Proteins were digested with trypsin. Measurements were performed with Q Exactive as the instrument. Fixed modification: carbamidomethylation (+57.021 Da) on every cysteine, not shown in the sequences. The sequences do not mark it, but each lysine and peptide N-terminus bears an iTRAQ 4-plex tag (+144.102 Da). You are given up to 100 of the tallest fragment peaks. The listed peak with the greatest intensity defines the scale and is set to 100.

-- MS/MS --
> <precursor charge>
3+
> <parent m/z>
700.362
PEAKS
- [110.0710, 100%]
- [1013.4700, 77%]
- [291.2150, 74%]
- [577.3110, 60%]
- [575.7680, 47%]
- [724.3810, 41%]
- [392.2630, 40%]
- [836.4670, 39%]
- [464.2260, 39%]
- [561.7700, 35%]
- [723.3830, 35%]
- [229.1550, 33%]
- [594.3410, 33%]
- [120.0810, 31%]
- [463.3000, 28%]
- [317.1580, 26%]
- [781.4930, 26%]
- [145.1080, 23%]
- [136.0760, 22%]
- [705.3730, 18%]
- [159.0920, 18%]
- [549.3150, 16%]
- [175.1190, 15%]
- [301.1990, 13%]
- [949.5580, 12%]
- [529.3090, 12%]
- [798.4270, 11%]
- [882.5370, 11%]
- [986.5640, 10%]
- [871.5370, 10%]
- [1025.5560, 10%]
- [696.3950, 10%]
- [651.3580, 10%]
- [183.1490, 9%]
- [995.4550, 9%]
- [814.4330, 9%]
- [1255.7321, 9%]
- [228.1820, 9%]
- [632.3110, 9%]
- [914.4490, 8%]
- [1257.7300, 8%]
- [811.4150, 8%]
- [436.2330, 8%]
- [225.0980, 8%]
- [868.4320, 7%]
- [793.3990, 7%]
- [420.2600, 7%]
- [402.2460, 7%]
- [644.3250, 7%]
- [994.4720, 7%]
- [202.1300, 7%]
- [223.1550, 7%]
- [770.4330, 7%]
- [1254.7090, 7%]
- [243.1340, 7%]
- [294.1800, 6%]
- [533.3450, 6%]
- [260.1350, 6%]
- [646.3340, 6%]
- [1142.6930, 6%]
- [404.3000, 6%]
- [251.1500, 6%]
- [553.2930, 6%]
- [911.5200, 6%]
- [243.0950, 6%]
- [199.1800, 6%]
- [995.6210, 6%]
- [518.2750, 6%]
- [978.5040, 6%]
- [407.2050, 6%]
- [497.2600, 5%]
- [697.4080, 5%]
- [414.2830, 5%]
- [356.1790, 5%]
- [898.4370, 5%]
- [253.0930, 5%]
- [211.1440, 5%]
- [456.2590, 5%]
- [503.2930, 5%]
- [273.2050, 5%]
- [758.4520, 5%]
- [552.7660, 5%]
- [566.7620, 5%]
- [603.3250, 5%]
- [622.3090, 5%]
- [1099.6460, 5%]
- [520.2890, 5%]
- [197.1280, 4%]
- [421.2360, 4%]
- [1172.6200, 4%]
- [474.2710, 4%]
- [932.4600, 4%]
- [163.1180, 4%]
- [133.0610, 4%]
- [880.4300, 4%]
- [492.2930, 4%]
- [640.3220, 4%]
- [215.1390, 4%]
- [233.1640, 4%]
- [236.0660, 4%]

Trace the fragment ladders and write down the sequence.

With m/z 700.362 and charge 3+, the precursor has a neutral mass of 2098.064 Da.

y ladder from the C-terminus, baseline water + proton = 19.018:
y1 291.2150: +272.1972 = K(+144.10)
y2 392.2630: +101.0480 = T
y3 463.3000: +71.0370 = A
y4 594.3410: +131.0410 = M
y5 723.3830: +129.0420 = E
y6 836.4670: +113.0840 = L/I
y7 949.5580: +113.0910 = L/I
Between the last y ion and the whole peptide (MH+): 1149.51 = residues left unassigned

b series, reading in from the N-terminus, initial value a proton (1.007):
b1 202.1300: +201.1227 = G with the terminal +144.10
b2 317.1580: +115.0280 = D
b3 464.2260: +147.0680 = F
b4 577.3110: +113.0850 = L/I
b5 724.3810: +147.0700 = F
b6 811.4150: +87.0340 = S
b7 898.4370: +87.0220 = S
b8 1013.4700: +115.0330 = D

The complement of y 949.5580 lies 137.05 from b 1013.4700: H

Result: GDFLFSSDHLIEMATK, 2098.065 Da (calculated). Caveat: nothing in these steps tells L from I.

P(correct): 99%
Labelled peaks: 110.07 imm. H | 120.08 imm. F | 145.11 whole tag | 202.13 b(1) | 215.14 internal IE-28 | 223.16 internal HL-28 | 225.10 internal DH-28 | 243.13 internal IE | 251.15 internal HL | 253.09 internal DH | 273.21 y(1)-18 | 291.22 y(1) | 317.16 b(2) | 392.26 y(2) | 436.23 a(3) | 463.30 y(3) | 464.23 b(3) | 549.32 a(4) | 566.76 b(9)-18^2+ | 575.77 b(9)^2+ | 577.31 b(4) | 594.34 y(4) | 632.31 b(10)^2+ | 705.37 y(5)-18 | 723.38 y(5) | 724.38 b(5) | 793.40 b(6)-18 | 811.42 b(6) | 836.47 y(6) | 880.43 b(7)-18 | 898.44 b(7) | 949.56 y(7) | 995.46 b(8)-18 | 1013.47 b(8)